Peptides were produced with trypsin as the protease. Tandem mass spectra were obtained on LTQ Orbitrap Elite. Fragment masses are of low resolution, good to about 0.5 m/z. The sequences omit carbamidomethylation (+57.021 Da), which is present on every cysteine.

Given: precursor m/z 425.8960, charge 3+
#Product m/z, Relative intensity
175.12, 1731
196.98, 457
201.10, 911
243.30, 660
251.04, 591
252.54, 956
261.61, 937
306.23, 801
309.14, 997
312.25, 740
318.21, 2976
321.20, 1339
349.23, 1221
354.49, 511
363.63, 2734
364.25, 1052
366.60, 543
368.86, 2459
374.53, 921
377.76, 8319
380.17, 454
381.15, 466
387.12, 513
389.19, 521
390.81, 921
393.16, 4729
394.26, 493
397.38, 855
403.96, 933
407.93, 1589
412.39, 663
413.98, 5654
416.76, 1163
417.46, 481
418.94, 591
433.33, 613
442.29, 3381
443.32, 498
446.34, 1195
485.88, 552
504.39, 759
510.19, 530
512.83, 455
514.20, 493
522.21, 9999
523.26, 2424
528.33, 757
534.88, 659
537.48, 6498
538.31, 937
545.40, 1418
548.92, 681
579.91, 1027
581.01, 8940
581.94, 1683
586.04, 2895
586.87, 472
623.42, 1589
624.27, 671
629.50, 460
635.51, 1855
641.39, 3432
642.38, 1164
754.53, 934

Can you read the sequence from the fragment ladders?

In neutral form, the 3+ precursor at m/z 425.8960 has a mass of 1274.666 Da.

The y ladder begins at 19.018 (water plus a proton) and is read from the C-terminus:
y1 175.12: +156.10 = R
y2 306.23: +131.11 = M
y3 393.16: +86.93 = S
y4 522.21: +129.05 = E
From the last y ion to the whole peptide (MH+): 753.46 = residues not identified by this step

The b ions, taken from the N-terminus, build up from a proton (1.007):
b? 528.33: +527.32 = residues not identified by this step
b? 641.39: +113.06 = L/I
b? 754.53: +113.14 = L/I

These singly charged ions give only part of the sequence: {527.32}LLESMR. Any L could be I.

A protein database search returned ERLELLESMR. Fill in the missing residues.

Gap 527.32 -> ERLE (527.270)
Total: 1274.665 Da calculated, 1274.666 Da from the precursor.

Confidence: 0.99
Annotated peaks: 175.12 y1+, 306.23 y2+, 393.16 y3+, 522.21 y4+, 261.61 y4++, 318.21 y5++, 528.33 b4+, 641.39 b5+, 321.20 b5++, 754.53 b6+, 377.76 b6++, 442.29 b7++, 485.88 b8++, 368.86 b6-H2O++, 394.26 y3+ isotope, 523.26 y4+ isotope, 642.38 b5+ isotope